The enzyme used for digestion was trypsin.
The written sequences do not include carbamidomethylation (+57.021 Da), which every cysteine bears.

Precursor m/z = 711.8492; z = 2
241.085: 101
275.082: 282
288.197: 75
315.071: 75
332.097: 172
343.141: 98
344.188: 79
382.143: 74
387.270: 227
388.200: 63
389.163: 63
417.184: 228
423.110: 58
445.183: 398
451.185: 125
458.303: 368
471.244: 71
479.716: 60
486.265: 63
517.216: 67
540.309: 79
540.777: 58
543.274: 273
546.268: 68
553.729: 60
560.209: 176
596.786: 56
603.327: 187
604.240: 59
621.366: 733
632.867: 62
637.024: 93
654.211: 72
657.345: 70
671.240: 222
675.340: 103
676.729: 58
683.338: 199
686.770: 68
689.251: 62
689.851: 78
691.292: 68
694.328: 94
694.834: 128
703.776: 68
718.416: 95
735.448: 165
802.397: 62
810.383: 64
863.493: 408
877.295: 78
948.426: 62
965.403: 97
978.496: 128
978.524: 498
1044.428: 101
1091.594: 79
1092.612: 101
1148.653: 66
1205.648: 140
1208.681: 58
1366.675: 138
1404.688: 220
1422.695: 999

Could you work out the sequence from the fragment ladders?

The precursor appears at m/z 711.8492 with charge 2+; its neutral mass is 1421.684 Da.

Stepping through the y ions from the C-terminus, beginning from water plus a proton (19.018):
y2 288.197: +269.179 = a gap that could be L/I + R
y3 387.270: +99.073 = V
y4 458.303: +71.033 = A
y5 621.366: +163.063 = Y
y7 863.493: +242.127 = a gap that could be E + L/I, or K + N
y8 978.524: +115.031 = D
y9 1091.594: +113.070 = L/I
y 1205.648: +114.054 = a gap consistent with N, or G + G
Remainder from the last y ion to MH+: 217.04 = a gap that could be C(+57.02) + G

The b ladder begins at 1.007 (a proton) and is read from the N-terminus:
b 275.082: +274.075 = a gap that could be C(+57.02) + N
b 332.097: +57.015 = G
b 445.183: +113.086 = L/I
b 560.209: +115.026 = D
b 689.251: +129.042 = E
b 965.403: +276.152 = a gap that could be L/I + Y

From b 275.082, y 1205.648 and the neutral mass: 57.03 = G
From b 689.251, y 621.366 and the neutral mass: 113.08 = L/I

From these steps alone: {217.04}GGLDELYAV{269.179}. Each L may be isoleucine.

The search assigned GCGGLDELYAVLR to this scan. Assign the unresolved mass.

Gap 217.04 -> GC(+57.02) (217.052)
Gap 269.179 -> LR (269.185)
The whole peptide comes to 1421.697 Da, against 1421.684 measured.

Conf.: confident
Fragment assignments:
275.082,b3
288.197,y2
332.097,b4
387.270,y3
445.183,b5
458.303,y4
471.244,int LDEL
560.209,b6
603.327,y11^2+
621.366,y5
671.240,b7-H2O
683.338,y12^2+
689.251,b7
863.493,y7
965.403,b9
978.524,y8
1091.594,y9
1205.648,y11
1422.695,prec